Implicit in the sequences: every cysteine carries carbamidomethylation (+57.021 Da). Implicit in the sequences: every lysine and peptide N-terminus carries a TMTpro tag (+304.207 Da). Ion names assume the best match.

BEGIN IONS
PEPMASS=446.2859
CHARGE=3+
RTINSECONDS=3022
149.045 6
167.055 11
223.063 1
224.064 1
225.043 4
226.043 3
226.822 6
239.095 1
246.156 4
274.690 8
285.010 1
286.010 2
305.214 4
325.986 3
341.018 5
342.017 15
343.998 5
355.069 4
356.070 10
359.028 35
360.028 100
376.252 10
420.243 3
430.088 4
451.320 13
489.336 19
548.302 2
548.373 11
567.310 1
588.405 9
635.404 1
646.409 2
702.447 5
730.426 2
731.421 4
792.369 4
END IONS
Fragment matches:
  451.320 y1
  548.373 y2
  274.690 y2++
  635.404 y3
  376.252 b1
  489.336 b2
  588.405 b3
  702.447 b4
  305.214 intact tag
Interpretation: ALVNSPK
Estimated probability: 0.99
Chemical formula: C48[13C]14H107N11[15N]4O16
Precursor error: -0.9 ppm
Intensity explained: 25%
From protein: ABC-type nitrate transporter, ATP-binding protein (nrtC, Q6MLI7)
Protein positions: 164-170
Precursor neutral mass: 1335.836 Da

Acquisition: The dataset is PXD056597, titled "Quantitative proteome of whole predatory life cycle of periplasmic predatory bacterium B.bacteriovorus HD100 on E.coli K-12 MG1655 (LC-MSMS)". The sample was sourced from Bdellovibrio bacteriovorus HD100. Recorded for this sample: strain: HD100 and K-12 MG1655; material: cell pellet; genotype: wild type; medium: Ca/HEPES buffer. The protease here was trypsin. Recorded on Orbitrap Fusion Lumos.